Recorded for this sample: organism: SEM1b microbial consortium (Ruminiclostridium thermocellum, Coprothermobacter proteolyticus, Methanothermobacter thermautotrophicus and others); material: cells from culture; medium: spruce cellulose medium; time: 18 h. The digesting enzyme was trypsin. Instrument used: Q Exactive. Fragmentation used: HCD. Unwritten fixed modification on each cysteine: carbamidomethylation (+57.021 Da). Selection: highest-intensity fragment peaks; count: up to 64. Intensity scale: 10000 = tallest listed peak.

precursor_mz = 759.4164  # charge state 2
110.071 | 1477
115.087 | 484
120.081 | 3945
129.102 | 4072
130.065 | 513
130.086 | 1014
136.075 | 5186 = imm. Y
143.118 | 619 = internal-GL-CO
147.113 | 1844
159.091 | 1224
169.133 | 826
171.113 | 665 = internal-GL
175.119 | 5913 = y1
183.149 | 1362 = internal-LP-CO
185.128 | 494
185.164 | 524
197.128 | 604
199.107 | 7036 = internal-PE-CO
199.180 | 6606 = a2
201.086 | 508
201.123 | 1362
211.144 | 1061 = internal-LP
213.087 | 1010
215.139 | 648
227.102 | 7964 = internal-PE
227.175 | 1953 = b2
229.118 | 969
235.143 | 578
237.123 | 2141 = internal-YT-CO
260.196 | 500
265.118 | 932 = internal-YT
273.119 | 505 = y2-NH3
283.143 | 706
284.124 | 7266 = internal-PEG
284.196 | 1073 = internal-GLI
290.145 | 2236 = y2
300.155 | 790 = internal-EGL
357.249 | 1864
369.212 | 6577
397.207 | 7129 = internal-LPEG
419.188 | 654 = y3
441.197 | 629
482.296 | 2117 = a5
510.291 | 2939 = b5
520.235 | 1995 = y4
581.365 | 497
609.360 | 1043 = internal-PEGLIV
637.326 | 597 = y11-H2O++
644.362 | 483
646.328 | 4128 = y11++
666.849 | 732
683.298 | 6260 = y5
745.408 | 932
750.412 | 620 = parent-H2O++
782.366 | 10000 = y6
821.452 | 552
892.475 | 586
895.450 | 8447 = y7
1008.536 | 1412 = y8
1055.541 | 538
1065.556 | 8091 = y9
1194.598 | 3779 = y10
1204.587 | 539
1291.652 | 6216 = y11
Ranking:
1) LLPEGLIVYTEDR [99%]
Chemical formula: C69H112N16O22
Monoisotopic mass: 1516.8137 Da
Mass error: +3.0 ppm
Cleavages seen: 11 of 12
From protein: Carboxyl-terminal protease (Cthe_1857, A3DGJ9)
Residues: 289-301
Organism: Acetivibrio thermocellus
Measured neutral mass: 1516.818 Da